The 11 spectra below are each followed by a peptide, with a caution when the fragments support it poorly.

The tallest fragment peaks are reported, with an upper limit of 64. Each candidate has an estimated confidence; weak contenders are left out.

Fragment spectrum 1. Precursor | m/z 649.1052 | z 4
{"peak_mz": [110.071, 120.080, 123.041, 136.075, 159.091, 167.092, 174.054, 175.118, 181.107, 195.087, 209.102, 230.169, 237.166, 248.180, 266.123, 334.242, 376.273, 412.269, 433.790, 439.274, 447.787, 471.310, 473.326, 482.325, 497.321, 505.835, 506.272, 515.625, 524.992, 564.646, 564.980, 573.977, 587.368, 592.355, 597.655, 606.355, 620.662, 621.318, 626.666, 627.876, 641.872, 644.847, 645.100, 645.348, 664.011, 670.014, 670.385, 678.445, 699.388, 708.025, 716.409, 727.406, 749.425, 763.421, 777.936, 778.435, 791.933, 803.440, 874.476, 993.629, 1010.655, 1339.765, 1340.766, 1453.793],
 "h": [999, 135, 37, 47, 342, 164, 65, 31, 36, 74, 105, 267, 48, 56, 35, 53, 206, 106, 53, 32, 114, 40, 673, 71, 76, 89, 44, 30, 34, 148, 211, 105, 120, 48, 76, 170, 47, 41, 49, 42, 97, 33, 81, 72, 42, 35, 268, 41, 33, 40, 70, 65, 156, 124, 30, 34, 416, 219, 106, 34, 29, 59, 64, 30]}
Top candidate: [+229.1629]-RIPVQAVW[+31.9898]AGWGHASENPK[+229.1629] [90%]
Peaks accounted for: 110.071: imm. H | 159.091: imm. W | 167.092: internal GH-CO | 181.107: internal HA-CO | 195.087: internal GH | 209.102: internal HA | 230.169: cleaved tag | 237.166: y2^2 | 266.123: internal GHA | 376.273: y1 | 412.269: b5^2 | 439.274: b6-NH3^2 | 447.787: b6^2 | 473.326: y2 | 482.325: b2-NH3 | 497.321: b7^2 | 506.272: y7^2 | 573.977: b13^3 | 587.368: y3 | 597.655: b14^3 | 606.355: b8^2 | 626.666: b15^3 | 641.872: b9^2 | 644.847: prec-NH3^4 | 645.100: prec-NH3^4+i | 645.348: prec-NH3^4+2i | 670.385: b10^2 | 678.445: b4-NH3 | 699.388: y4-NH3 | 716.409: y4 | 763.421: b11^2 | 791.933: b12^2 | 803.440: y5 | 874.476: y6 | 993.629: b7 | 1339.765: b10 | 1340.766: b10+i

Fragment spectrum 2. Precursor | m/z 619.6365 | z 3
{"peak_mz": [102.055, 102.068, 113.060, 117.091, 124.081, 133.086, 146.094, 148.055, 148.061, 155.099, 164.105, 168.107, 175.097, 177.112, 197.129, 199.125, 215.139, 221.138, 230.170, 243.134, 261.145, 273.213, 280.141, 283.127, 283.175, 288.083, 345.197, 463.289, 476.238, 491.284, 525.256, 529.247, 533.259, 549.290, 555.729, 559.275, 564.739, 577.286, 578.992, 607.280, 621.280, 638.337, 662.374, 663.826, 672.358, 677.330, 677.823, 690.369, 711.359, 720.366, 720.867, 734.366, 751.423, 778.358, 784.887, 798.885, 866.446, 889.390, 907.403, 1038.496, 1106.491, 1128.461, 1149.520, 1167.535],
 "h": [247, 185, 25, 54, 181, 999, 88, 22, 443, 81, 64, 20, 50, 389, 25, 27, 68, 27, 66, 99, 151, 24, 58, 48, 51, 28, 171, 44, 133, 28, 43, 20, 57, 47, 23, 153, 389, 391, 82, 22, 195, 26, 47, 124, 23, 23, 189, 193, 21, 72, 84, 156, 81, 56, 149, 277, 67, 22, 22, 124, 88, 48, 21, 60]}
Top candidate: no confident match

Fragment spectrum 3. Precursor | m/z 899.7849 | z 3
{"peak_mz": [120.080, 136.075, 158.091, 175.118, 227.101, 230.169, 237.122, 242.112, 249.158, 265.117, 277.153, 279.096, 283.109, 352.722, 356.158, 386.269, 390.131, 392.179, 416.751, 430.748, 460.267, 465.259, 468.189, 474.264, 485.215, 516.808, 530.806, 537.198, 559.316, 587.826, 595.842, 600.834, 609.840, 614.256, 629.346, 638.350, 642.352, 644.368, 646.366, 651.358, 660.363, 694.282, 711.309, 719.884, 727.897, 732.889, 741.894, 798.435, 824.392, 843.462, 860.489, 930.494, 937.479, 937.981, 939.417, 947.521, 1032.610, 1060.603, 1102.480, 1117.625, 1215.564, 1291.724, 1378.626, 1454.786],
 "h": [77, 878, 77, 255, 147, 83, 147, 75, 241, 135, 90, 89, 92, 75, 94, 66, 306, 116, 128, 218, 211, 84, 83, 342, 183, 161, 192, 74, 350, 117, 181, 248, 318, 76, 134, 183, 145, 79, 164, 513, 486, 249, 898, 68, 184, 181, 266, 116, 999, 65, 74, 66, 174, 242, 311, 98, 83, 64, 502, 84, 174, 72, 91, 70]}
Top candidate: [+229.1629]-RFQAQSLGTTYIYDIPEM[+31.9898]FR [85%]
Peaks accounted for: 120.080: imm. F | 136.075: imm. Y | 158.091: y1-NH3 | 175.118: y1 | 227.101: internal PE | 230.169: cleaved tag | 237.122: internal TY-CO | 249.158: internal YI-CO | 265.117: internal TY | 277.153: internal YI | 279.096: internal YD | 356.158: y5^2 | 386.269: b1 | 390.131: internal PEM[+31.9898] | 392.179: internal IYD | 430.748: b5^2 | 465.259: b6-H2O^2 | 468.189: y3-NH3 | 474.264: b6^2 | 485.215: y3 | 530.806: b7^2 | 537.198: internal PEM[+31.9898]F | 559.316: b8^2 | 600.834: b9-H2O^2 | 609.840: b9^2 | 614.256: y4 | 644.368: b3-NH3 | 651.358: b10-H2O^2 | 660.363: b10^2 | 694.282: y5-NH3 | 711.309: y5 | 732.889: b11-H2O^2 | 741.894: b11^2 | 798.435: b12^2 | 824.392: y6 | 843.462: b5-NH3 | 860.489: b5 | 930.494: b6-NH3 | 937.479: b14^2 | 937.981: b14^2+i | 939.417: y7 | 947.521: b6 | 1032.610: a7 | 1060.603: b7 | 1102.480: y8 | 1117.625: b8 | 1215.564: y9 | 1378.626: y10

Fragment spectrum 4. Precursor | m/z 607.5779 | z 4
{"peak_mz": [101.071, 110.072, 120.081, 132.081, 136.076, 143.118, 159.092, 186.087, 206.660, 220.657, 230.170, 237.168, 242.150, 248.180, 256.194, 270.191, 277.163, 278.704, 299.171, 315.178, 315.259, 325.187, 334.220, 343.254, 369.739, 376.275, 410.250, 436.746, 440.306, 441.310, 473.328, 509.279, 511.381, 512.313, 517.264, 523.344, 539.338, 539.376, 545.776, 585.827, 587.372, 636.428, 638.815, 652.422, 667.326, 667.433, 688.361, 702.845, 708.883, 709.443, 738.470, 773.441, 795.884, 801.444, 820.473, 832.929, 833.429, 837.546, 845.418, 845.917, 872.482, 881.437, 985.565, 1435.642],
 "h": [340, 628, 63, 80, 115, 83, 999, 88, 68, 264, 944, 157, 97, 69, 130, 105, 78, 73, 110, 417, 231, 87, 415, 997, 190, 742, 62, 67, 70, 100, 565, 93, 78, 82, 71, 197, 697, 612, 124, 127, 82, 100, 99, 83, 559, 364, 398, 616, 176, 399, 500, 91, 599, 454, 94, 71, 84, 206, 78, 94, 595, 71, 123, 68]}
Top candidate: [+229.1629]-IPVQAVWAGWGHASENPK[+229.1629] plus a sodium ion in place of a proton (+21.982 Da), site not determined [90%]
Peaks accounted for: 101.071: imm. Q | 110.072: imm. H | 159.092: imm. W | 230.170: cleaved tag | 237.168: y2^2 | 299.171: internal VQA | 315.259: a1 | 325.187: internal PVQ | 343.254: b1 | 376.275: y1 | 440.306: b2 | 473.328: y2 | 511.381: a3 | 517.264: y7^2 | 539.376: b3 | 545.776: y8^2 | 587.372: y3 | 638.815: y9^2 | 667.326: y10^2 | 667.433: b4 | 702.845: y11^2 | 738.470: b5 | 795.884: y12^2 | 837.546: b6 | 845.418: y13^2 | 845.917: y13^2+i

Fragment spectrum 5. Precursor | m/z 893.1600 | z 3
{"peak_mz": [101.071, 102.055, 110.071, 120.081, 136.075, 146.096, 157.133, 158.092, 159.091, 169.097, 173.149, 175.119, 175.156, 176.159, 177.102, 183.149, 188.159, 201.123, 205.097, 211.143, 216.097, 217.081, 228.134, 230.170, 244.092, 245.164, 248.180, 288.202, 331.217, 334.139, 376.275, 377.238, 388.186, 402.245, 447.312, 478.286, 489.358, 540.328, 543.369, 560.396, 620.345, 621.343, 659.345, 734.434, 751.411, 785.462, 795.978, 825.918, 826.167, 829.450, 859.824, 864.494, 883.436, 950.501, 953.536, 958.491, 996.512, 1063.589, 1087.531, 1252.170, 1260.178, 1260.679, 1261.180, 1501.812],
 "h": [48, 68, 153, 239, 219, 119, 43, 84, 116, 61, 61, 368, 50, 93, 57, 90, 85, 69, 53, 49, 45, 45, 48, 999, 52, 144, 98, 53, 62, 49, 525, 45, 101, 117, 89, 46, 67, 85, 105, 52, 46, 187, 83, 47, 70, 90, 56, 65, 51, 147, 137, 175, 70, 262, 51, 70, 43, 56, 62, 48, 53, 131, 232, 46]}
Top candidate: [+229.1629]-YK[+100.0160]ITDIIGK[+229.1629]EEGLGAENLR [90%]
Peaks accounted for: 102.055: imm. E | 136.075: imm. Y | 158.092: y1-NH3 | 175.119: y1 | 228.134: internal GLG | 230.170: cleaved tag | 288.202: y2 | 402.245: y3 | 621.343: b2 | 659.345: y6 | 751.411: y12^2 | 795.978: b9^2 | 829.450: y8 | 864.494: y14^2 | 950.501: b5 | 953.536: b12^2 | 958.491: y9 | 1063.589: b6 | 1087.531: y10 | 1501.812: y12

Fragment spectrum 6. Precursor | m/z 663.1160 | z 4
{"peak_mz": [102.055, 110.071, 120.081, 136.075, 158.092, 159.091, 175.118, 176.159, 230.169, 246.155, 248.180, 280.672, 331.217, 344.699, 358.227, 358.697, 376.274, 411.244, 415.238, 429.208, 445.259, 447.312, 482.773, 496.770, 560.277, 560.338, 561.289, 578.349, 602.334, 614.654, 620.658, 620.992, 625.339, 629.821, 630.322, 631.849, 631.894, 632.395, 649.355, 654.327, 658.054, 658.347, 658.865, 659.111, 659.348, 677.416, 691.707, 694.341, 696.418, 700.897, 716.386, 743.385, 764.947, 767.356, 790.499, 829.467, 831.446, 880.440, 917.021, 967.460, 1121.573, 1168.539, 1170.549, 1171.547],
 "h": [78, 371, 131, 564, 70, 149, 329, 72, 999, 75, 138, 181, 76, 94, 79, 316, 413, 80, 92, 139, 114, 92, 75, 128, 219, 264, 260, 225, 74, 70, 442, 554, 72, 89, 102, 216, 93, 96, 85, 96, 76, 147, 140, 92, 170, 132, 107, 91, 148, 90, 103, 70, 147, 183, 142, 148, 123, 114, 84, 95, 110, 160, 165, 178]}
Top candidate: [+229.1629]-RGSGELYEHEK[+229.1629]DLVW[+15.9949]K[+229.1629] [90%]
Peaks accounted for: 102.055: imm. E | 110.071: imm. H | 136.075: imm. Y | 159.091: imm. W | 230.169: cleaved tag | 358.697: b5^2 | 376.274: y1 | 415.238: b6^2 | 496.770: b7^2 | 560.338: y2-H2O | 561.289: b8^2 | 578.349: y2 | 602.334: internal EK[+229.1629]D | 620.658: b12^3 | 620.992: b12^3+i | 629.821: b9^2 | 630.322: b9^2+i | 631.894: y6^2 | 632.395: y6^2+i | 658.347: b13^3 | 658.865: prec-NH3^4 | 659.111: prec-NH3^4+i | 677.416: y3 | 694.341: b10^2 | 696.418: y7^2 | 716.386: b5 | 764.947: y8^2 | 790.499: y4 | 829.467: b6 | 1121.573: b8

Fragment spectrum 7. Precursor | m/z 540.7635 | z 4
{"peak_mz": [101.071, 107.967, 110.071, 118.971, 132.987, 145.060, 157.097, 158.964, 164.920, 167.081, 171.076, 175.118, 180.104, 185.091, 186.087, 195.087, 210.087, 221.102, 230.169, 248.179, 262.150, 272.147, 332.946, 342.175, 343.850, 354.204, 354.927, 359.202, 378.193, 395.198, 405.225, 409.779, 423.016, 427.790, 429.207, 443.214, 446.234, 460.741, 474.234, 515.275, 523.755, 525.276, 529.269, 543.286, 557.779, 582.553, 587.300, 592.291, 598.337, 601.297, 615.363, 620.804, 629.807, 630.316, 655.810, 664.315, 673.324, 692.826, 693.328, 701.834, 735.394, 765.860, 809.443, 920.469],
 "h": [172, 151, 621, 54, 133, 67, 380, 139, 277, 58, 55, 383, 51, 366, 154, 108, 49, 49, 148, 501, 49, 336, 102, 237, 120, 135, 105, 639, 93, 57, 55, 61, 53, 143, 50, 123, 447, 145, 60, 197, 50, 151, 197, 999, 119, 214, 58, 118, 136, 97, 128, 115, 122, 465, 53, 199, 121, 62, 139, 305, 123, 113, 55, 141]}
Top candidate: unidentified

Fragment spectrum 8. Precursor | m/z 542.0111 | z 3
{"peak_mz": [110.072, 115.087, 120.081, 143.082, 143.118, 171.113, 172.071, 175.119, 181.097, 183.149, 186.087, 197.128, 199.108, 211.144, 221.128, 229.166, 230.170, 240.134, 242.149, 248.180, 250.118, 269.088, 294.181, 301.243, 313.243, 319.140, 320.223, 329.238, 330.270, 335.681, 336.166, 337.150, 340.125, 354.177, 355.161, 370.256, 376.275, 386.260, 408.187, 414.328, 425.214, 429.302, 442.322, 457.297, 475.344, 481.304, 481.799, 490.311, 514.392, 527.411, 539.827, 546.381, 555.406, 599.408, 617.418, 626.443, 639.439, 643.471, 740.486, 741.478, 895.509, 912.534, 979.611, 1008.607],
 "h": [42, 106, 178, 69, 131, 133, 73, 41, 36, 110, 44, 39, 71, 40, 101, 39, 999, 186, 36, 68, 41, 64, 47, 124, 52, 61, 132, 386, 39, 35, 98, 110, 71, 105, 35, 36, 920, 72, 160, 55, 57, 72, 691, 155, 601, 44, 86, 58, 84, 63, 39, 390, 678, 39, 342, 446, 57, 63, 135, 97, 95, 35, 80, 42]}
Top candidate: [+229.1629]-VLIANN[-17.0265]GIAAVK[+229.1629] [70%]
Peaks accounted for: 115.087: internal AA-CO | 143.082: internal AA | 143.118: internal GI-CO | 171.113: internal GI | 186.087: internal AN | 230.170: cleaved tag | 242.149: internal GIA | 269.088: internal NN[-17.0265]G | 301.243: a1 | 329.238: b1 | 340.125: internal ANN[-17.0265]G | 376.275: y1 | 414.328: a2 | 442.322: b2 | 475.344: y2 | 527.411: a3 | 546.381: y3 | 555.406: b3 | 599.408: y4-H2O | 617.418: y4 | 626.443: b4 | 740.486: b5

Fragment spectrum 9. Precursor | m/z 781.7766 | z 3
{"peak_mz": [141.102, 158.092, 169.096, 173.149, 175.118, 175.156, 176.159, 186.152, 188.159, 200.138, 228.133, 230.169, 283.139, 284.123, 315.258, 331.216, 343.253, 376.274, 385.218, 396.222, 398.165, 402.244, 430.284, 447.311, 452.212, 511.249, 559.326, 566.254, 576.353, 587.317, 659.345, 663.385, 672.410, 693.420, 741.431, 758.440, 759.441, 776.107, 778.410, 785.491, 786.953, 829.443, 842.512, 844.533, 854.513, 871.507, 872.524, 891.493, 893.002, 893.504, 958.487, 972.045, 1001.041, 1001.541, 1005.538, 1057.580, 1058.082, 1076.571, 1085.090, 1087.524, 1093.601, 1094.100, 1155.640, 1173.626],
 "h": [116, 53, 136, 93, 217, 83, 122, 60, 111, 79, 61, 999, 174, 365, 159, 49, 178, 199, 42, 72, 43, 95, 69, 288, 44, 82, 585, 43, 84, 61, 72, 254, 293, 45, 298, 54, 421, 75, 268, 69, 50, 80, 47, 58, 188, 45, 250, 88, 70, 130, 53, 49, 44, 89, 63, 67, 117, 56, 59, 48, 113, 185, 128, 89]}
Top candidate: [+229.1629]-ITDIIGK[+229.1629]E[+57.0215]EGLGAENLR [70%]
Peaks accounted for: 158.092: y1-NH3 | 175.118: y1 | 228.133: internal GLG | 230.169: cleaved tag | 315.258: a1 | 343.253: b1 | 385.218: y3-NH3 | 402.244: y3 | 559.326: b3 | 659.345: y6 | 672.410: b4 | 693.420: b8^2 | 776.107: prec-NH3^3 | 785.491: b5 | 829.443: y8 | 842.512: b6 | 871.507: b12^2 | 893.002: y14^2 | 893.504: y14^2+i | 958.487: y9 | 1001.041: y16^2 | 1001.541: y16^2+i

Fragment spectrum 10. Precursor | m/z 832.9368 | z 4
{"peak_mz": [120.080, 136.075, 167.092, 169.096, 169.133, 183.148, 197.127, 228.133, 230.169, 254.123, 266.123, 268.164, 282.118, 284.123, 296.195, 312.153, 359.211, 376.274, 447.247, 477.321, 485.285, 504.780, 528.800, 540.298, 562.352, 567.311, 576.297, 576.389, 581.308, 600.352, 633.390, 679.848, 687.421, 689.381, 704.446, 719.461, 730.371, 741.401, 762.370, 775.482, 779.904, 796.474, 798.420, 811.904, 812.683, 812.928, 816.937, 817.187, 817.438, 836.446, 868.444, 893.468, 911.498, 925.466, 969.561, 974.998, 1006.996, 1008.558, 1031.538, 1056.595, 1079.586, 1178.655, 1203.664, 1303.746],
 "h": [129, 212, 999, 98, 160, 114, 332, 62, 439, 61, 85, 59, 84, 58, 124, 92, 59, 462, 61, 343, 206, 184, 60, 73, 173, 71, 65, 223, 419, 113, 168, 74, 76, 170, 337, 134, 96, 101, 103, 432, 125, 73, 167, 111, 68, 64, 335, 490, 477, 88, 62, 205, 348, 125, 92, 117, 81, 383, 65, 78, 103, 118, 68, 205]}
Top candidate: [+229.1629]-EENK[+229.1629]SDM[+15.9949]NTVLNYIFSH[+57.0215]AQVTK[+229.1629] [90%]
Peaks accounted for: 120.080: imm. F | 136.075: imm. Y | 230.169: cleaved tag | 359.211: b1 | 376.274: y1 | 477.321: y2 | 485.285: y6^2 | 528.800: y7^2 | 576.389: y3 | 581.308: b6^2 | 687.421: y4-NH3 | 704.446: y4 | 762.370: b9^2 | 775.482: y5 | 811.904: b10^2 | 816.937: prec-CH4SO^4 | 817.187: prec-CH4SO^4+i | 817.438: prec-CH4SO^4+2i | 868.444: b11^2 | 925.466: b12^2 | 969.561: y6 | 1006.996: b13^2 | 1056.595: y7 | 1203.664: y8

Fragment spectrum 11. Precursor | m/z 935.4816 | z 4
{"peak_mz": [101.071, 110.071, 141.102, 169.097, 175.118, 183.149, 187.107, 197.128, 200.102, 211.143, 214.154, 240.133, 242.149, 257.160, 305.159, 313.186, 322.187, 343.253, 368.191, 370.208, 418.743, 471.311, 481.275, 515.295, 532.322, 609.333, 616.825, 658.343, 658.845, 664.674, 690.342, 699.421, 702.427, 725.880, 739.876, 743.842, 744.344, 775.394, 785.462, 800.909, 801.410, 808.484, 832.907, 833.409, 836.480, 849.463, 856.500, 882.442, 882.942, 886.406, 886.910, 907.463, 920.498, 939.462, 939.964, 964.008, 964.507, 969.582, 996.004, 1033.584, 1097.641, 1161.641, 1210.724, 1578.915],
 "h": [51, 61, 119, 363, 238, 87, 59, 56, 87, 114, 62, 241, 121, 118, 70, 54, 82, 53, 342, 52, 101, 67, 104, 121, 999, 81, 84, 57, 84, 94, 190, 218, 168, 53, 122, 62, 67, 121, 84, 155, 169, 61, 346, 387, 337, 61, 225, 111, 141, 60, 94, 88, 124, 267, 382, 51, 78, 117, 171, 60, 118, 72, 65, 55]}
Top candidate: [+229.1629]-LQVEHPC[+57.0215]TEM[+31.9898]VADVNLPAAQLQIAM[+15.9949]GIPLFR [35%]
Peaks accounted for: 101.071: imm. Q | 110.071: imm. H | 175.118: y1 | 240.133: internal PAA | 305.159: y2-NH3 | 313.186: internal AQL | 322.187: y2 | 343.253: b1 | 368.191: internal PAAQ | 370.208: internal QLQ | 418.743: b5^2 | 471.311: b2 | 481.275: internal PAAQL | 515.295: y4-NH3 | 532.322: y4 | 609.333: internal PAAQLQ | 699.421: b4 | 702.427: y6 | 743.842: b10^2 | 744.344: b10^2+i | 785.462: y7-CH4SO | 808.484: a5 | 836.480: b5 | 849.463: y7 | 856.500: y8-CH4SO | 886.406: b13^2 | 886.910: b13^2+i | 920.498: y8 | 969.582: y9-CH4SO | 1033.584: y9 | 1097.641: y10-CH4SO | 1161.641: y10 | 1210.724: y11-CH4SO

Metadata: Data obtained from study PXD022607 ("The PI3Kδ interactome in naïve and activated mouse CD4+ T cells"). The biological material was derived from Mus musculus. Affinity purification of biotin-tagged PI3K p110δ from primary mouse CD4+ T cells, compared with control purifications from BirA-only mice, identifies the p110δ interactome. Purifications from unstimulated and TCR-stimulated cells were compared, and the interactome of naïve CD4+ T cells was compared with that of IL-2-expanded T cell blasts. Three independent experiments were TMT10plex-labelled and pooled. Protein cleavage by trypsin. These are HCD spectra acquired on Q Exactive Plus.